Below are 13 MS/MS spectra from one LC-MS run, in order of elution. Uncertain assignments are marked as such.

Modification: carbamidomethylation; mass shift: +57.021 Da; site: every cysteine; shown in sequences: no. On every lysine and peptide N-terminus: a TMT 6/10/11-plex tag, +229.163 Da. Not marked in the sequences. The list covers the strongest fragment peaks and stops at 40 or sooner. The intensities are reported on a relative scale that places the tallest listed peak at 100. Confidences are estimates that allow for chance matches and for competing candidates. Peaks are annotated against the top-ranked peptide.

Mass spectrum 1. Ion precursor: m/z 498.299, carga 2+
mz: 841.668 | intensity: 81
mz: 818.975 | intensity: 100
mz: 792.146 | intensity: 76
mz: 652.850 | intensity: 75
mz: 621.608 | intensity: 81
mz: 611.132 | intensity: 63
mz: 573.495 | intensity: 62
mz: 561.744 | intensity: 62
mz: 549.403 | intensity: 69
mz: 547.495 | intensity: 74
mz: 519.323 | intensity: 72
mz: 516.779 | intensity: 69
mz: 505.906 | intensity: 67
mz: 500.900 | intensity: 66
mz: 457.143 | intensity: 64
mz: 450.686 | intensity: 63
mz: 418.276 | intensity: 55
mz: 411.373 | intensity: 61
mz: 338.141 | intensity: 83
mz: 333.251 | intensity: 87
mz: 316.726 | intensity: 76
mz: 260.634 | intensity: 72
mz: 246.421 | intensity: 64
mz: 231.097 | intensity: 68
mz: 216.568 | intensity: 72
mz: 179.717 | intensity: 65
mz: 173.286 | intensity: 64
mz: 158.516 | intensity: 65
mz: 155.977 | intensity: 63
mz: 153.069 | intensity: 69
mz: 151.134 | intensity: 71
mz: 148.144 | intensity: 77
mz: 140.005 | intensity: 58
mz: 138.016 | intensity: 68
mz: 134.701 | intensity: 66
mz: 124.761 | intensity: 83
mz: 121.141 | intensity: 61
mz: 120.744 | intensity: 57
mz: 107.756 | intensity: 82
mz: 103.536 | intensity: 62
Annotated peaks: no assignments
First choice: unidentified

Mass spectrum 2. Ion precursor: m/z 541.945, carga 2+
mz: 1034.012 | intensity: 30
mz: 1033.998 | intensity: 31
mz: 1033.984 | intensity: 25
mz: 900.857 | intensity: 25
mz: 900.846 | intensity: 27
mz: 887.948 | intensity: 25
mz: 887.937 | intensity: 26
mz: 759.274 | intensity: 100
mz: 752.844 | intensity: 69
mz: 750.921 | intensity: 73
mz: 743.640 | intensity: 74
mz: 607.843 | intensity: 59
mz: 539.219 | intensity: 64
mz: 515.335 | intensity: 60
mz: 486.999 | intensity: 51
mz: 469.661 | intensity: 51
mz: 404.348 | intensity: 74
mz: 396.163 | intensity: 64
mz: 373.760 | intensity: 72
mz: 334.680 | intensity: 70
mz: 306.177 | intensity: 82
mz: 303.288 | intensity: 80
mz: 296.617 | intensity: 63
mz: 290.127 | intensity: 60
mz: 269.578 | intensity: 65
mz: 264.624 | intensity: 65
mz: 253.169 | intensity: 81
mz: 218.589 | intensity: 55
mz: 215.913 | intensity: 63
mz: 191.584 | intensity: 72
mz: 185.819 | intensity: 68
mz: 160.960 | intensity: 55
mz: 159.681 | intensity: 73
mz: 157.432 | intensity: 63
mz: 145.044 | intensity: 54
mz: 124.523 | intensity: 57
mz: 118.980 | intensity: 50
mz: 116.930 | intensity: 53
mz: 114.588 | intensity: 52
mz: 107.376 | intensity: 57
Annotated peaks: no assignments
First choice: not identified

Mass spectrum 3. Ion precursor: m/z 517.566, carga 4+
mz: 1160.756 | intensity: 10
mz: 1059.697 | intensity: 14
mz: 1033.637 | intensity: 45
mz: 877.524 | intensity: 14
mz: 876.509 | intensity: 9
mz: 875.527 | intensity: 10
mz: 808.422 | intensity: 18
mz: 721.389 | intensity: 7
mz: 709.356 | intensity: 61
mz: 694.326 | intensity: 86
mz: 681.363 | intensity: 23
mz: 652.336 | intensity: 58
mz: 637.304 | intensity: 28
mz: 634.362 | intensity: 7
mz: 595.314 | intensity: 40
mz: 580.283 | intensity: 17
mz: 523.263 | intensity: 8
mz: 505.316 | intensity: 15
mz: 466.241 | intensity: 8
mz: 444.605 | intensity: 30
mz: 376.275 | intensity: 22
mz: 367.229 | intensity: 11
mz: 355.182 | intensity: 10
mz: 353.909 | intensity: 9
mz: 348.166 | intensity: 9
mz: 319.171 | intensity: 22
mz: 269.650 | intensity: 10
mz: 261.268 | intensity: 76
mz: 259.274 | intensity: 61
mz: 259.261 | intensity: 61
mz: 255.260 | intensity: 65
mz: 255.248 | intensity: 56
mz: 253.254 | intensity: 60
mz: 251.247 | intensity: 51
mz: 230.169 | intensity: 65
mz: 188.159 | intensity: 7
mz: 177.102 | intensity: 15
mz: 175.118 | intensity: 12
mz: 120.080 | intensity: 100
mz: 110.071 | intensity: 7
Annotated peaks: y1 at 376.275, y2 at 505.316, y3 at 634.362, y4 at 721.389, y5 at 808.422, b3 at 1059.697, b3 3+ at 353.909, b4 at 1160.756, cleaved tag at 230.169
First choice: KKDTVSSEEK
ID confidence: strong, 90%
Modifications: only the fixed ones
Explained intensity: 13%
Source protein: alpha-1,2-Mannosidase (MGAL_10B019982, A0A8B6C205)
Probably co-isolated: HGGGGGGFGGGGFGSR (3+, m/z 517.25): y1 at 175.118, y3 at 319.171, y4 at 466.241, y5 at 523.263, y6 at 580.283, b5 at 595.314, y7 at 637.304, b6 at 652.336, y8 at 694.326, b7 at 709.356

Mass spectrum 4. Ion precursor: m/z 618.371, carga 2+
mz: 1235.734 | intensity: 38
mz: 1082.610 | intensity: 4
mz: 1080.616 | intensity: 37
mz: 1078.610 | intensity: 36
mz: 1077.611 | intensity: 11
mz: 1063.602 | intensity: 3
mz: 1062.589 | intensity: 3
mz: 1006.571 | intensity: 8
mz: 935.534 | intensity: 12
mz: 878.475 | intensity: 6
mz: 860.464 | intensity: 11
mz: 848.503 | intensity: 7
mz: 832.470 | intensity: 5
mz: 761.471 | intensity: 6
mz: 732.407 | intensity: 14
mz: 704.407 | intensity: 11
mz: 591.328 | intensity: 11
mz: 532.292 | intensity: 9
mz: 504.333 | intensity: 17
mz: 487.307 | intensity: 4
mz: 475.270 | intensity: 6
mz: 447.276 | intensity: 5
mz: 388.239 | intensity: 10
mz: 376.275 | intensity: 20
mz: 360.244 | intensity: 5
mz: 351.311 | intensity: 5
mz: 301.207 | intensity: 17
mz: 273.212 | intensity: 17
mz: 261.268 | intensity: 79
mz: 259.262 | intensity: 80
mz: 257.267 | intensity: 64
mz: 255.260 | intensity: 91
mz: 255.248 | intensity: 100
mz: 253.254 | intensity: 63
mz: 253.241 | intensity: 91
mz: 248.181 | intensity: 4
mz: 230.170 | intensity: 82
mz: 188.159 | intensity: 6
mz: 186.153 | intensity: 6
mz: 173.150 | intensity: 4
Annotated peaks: y1 at 376.275, y2 at 504.333, y5 at 761.471, y6 at 848.503, y7 at 935.534, b1 at 301.207, b2 at 388.239, b3 at 475.270, b4 at 532.292, b6 at 732.407, b7 at 860.464, y2-NH3 at 487.307, a1 at 273.212, a2 at 360.244, a3 at 447.276, a6 at 704.407, a7 at 832.470, precursor at 1235.734, cleaved tag at 230.170
First choice: ASSGSIQK
ID confidence: strong, 85%
Other candidates: other (very weak, 15%)
Modifications: only the fixed ones
Explained intensity: 29%
Source protein: Acyl-CoA dehydrogenase family member 9 (MGAL_10B005387, A0A8B6GUY1)

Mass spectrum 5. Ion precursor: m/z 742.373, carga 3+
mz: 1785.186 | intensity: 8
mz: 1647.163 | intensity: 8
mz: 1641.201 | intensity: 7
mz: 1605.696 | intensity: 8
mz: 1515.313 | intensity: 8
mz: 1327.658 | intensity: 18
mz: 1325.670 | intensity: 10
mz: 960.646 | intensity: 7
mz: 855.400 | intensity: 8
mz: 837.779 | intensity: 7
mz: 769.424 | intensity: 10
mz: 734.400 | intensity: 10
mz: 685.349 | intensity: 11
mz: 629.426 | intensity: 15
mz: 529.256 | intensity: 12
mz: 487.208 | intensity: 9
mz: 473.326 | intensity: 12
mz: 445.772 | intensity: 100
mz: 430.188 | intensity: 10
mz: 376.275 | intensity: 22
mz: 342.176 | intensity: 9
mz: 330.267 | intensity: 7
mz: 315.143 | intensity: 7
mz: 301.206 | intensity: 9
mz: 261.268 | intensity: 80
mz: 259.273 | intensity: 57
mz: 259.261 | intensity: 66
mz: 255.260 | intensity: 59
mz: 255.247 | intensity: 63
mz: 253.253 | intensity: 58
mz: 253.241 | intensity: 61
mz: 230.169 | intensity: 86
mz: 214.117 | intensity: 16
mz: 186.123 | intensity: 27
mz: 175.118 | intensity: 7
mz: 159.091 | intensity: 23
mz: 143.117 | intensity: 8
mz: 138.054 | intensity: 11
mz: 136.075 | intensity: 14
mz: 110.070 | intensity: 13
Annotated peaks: no assignments
First choice: unidentified

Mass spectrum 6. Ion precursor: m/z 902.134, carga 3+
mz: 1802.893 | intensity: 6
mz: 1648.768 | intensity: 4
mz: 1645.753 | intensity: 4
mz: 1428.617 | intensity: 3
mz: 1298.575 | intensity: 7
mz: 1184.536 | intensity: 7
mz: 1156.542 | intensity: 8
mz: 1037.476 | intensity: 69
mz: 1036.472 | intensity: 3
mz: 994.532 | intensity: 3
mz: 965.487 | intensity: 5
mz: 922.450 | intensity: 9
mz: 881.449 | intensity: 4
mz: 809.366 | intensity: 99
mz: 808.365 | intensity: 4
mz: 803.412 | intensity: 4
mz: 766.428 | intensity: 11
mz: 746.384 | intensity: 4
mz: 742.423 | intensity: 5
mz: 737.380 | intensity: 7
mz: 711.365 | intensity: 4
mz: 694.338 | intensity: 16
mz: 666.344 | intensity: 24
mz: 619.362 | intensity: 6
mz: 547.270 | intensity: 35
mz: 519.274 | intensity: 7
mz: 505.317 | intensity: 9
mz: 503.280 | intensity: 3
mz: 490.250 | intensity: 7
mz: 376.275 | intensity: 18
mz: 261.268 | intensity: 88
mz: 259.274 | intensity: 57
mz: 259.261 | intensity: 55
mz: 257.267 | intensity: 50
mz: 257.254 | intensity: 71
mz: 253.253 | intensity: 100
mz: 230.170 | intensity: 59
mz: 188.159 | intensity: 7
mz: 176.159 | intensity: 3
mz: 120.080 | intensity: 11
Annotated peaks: no assignments
First choice: no peptide assigned

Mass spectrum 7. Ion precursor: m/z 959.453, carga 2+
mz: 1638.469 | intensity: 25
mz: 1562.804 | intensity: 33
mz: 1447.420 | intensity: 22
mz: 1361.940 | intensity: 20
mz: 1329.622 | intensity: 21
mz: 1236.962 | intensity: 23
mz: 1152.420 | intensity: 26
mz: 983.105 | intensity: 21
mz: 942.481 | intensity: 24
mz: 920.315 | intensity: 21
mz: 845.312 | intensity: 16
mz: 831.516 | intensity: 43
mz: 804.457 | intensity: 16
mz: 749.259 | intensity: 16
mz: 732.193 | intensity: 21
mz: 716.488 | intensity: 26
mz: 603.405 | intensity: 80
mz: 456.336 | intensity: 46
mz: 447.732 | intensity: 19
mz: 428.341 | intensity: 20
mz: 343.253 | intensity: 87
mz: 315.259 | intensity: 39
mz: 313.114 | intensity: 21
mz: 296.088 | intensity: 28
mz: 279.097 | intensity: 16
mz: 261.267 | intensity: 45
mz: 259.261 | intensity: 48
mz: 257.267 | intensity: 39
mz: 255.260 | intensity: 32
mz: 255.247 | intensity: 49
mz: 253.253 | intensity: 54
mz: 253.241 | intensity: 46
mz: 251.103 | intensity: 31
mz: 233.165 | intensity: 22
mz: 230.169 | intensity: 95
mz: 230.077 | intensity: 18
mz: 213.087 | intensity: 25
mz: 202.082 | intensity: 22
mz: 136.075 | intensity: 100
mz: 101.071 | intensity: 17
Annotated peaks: no assignments
First choice: unassigned

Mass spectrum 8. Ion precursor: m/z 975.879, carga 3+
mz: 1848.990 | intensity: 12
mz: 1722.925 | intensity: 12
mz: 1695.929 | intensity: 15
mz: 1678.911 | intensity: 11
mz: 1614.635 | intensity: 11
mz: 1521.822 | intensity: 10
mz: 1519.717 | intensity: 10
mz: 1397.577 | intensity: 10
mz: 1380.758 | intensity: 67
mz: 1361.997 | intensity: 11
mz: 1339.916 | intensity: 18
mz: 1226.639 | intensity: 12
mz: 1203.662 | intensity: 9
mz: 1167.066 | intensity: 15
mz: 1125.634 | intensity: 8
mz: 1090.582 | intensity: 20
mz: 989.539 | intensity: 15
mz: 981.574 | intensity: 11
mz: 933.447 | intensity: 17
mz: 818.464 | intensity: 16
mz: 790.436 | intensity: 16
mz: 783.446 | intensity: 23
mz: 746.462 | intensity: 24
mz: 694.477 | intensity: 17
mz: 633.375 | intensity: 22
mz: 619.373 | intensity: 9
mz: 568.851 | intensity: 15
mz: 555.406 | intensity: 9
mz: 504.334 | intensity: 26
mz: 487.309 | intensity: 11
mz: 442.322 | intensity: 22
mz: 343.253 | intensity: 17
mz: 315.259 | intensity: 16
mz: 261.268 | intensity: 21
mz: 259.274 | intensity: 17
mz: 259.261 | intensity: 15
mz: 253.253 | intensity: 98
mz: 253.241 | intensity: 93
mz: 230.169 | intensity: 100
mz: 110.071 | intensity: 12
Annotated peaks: no assignments
First choice: none found

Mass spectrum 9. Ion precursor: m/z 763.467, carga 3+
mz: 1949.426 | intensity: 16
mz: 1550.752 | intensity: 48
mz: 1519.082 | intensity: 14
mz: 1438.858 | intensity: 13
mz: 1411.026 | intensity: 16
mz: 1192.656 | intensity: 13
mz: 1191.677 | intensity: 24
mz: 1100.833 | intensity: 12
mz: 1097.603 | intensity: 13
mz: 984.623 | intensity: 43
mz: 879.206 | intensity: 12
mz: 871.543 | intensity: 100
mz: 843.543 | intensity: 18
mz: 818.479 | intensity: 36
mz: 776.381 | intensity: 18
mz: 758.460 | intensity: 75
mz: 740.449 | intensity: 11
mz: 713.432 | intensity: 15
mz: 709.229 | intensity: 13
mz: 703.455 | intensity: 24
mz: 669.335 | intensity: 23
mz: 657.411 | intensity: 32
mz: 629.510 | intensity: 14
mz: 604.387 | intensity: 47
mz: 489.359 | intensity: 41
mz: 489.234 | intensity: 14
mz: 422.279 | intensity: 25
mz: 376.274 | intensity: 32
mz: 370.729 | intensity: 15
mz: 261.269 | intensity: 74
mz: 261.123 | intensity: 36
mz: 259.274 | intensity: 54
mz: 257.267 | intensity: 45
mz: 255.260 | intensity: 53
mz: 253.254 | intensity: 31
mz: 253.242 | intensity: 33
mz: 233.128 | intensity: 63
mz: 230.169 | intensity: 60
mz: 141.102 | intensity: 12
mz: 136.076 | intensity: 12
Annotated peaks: no assignments
First choice: no peptide assigned

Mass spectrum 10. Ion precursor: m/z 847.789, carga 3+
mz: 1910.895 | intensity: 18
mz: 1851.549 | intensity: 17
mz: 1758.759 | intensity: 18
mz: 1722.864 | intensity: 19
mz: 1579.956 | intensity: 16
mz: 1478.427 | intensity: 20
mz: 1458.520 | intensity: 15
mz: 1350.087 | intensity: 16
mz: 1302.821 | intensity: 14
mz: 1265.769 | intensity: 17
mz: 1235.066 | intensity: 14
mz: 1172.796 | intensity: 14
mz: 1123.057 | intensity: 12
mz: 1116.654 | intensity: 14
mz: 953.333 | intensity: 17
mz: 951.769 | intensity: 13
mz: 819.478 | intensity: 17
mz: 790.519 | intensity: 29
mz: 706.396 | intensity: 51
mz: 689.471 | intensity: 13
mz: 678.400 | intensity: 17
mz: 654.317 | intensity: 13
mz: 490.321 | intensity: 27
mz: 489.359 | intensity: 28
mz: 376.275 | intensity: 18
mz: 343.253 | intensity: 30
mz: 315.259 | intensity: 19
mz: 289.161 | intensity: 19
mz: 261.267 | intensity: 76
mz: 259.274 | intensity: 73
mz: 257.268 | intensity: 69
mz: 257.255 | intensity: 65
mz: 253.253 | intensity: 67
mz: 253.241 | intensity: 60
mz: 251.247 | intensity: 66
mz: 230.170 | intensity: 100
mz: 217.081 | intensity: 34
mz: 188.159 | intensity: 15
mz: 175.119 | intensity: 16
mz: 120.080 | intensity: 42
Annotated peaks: y1 at 175.119, y2 at 289.161, y7 at 1116.654, b1 at 343.253, b2 at 490.321, b4 at 706.396, b5 at 819.478, a1 at 315.259, a4 at 678.400, Imm-F at 120.080, cleaved tag at 230.170
First choice: LFSEISEFAGDLDKLENR
ID confidence: strong, 90%
Modifications: only the fixed ones
Explained intensity: 29%

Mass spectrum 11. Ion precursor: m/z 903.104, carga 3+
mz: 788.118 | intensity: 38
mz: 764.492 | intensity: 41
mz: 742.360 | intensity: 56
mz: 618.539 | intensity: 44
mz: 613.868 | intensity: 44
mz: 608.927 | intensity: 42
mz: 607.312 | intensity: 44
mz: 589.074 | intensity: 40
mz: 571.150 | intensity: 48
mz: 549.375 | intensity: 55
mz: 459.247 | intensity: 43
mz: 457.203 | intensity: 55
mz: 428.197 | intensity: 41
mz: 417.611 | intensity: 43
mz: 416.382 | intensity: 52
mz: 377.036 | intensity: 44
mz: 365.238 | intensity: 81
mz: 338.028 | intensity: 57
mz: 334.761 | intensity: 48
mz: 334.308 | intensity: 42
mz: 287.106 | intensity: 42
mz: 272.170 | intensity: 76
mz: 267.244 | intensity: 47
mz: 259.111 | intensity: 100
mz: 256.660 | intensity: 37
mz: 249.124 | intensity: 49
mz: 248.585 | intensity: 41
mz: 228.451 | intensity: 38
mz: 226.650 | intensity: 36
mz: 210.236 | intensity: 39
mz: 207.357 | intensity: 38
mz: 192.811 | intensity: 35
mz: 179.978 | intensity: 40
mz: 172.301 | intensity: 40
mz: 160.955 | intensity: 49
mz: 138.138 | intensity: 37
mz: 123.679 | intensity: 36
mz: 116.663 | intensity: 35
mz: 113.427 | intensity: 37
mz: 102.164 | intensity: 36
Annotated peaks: no assignments
First choice: unassigned

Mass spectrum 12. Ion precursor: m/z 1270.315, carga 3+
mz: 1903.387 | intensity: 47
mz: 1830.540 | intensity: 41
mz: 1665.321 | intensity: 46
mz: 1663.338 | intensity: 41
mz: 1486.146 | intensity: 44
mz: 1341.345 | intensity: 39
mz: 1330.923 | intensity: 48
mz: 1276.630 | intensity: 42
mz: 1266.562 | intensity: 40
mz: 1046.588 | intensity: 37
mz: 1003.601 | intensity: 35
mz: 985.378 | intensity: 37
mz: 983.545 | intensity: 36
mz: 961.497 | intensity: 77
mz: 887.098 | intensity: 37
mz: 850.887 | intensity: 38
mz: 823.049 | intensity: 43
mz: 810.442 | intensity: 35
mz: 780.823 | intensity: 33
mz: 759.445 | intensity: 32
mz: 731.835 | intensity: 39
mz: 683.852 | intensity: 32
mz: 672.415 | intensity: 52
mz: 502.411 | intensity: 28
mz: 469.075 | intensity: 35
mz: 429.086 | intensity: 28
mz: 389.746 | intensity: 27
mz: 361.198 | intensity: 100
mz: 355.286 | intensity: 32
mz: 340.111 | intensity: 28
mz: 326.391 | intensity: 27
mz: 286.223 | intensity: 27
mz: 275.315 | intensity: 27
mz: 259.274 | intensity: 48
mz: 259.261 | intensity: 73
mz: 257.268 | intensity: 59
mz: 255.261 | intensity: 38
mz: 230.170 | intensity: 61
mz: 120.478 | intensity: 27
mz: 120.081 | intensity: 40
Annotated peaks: y2 at 361.198, b4 at 672.415, b5 at 759.445, b7 at 961.497, Imm-F at 120.081, cleaved tag at 230.170
First choice: LETVSSDQLEEFLVSANNILGDENKEDWR
ID confidence: weak, 60%
Other candidates: other (weak, 40%)

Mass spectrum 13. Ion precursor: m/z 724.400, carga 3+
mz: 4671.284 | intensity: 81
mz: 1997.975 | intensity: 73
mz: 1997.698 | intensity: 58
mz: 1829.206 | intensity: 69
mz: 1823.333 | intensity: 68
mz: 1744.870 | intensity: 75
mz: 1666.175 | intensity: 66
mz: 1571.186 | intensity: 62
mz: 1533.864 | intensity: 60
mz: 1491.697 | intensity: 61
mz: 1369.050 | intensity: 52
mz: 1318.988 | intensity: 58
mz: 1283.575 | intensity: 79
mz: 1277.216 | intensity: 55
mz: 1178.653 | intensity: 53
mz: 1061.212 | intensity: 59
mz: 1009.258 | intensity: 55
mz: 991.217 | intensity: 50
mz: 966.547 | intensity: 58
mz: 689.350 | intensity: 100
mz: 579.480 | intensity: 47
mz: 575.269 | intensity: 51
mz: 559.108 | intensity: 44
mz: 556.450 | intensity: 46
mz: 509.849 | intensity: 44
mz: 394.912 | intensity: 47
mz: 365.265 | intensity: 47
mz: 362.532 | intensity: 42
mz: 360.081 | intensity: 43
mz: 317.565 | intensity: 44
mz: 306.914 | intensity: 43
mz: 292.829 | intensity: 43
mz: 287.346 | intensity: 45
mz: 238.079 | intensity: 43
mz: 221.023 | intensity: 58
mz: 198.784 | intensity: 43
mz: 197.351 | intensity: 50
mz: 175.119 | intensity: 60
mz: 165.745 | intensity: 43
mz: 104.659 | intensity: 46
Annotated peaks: no assignments
First choice: unknown

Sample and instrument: The sample comes from Mytilus galloprovincialis. Conditions of this sample: material: oocytes; multiplexed conditions: seawater control, DMSO 1.5 M, ethylene glycol 1.5 M, each cryoprotectant with flash freezing or monitored slow freezing; fraction: 5. Protease for the digest: trypsin. The instrument used was LTQ Orbitrap Elite.